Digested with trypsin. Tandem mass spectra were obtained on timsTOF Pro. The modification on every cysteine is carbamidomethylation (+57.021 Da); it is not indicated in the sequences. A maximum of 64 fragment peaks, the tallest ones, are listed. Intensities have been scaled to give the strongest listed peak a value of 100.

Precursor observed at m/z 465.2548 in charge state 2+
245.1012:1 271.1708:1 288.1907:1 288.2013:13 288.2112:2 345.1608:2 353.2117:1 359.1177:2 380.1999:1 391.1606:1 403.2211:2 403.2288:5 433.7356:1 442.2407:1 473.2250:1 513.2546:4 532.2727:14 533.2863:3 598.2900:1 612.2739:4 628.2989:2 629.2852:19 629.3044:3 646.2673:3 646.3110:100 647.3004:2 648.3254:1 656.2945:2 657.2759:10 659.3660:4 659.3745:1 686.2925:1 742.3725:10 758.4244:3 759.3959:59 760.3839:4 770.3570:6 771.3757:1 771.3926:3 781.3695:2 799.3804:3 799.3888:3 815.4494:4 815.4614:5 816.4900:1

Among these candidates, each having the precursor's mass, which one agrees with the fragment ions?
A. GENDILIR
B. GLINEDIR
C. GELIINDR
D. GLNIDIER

Answer: B

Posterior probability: 99%
Peak identities:
  646.3110 y5
  759.3959 y6
  629.2852 y5-NH3
  532.2727 y4
  288.2013 y2
  742.3725 y6-NH3
  403.2288 y3
  359.1177 int. NED
  628.2989 y5-H2O
  380.1999 y6 2+
  271.1708 y2-NH3